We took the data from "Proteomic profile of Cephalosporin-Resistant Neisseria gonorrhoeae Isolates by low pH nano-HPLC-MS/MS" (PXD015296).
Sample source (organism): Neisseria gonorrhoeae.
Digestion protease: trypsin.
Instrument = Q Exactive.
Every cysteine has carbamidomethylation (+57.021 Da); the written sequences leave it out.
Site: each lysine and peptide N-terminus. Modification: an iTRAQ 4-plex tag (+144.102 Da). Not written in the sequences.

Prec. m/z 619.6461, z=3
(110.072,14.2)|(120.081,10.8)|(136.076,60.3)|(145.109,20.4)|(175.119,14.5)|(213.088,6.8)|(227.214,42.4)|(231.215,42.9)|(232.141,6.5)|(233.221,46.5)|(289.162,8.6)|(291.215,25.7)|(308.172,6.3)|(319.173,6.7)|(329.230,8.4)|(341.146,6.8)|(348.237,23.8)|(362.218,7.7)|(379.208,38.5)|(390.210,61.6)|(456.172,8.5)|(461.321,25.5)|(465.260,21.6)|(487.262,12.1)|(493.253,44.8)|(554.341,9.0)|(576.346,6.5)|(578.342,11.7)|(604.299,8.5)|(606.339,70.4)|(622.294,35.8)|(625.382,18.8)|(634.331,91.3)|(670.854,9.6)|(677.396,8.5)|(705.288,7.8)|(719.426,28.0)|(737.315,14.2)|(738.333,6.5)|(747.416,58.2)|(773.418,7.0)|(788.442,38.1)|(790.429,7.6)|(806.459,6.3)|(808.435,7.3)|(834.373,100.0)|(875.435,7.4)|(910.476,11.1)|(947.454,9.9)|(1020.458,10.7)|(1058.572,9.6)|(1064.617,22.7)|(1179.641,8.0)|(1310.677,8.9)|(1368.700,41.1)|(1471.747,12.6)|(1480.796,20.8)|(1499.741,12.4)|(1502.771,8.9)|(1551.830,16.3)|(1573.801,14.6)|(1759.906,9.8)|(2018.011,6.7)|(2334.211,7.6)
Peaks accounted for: 175.119 = y1, 379.208 = y3, 622.294 = y5, 737.315 = y6, 834.373 = y7, 947.454 = y8, 232.141 = b1, 319.173 = b2, 390.210 = b3, 487.262 = b4, 634.331 = b5, 747.416 = b6, 910.476 = b7, 362.218 = a3, 606.339 = a5, 341.146 = int(PDQ), 456.172 = int(PDQD), 120.081 = immonium F, 136.076 = immonium Y, 145.109 = whole tag
Best candidate: SSAPFLYLPDQDFGR
Chance of being right: 99%
Formula: C83[13C]3H125N20[15N]O25 | Precursor mass error: -3.3 ppm | Matched intensity: 47% | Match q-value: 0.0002 | Stretches of unproven order: Q11-D12, F13-G14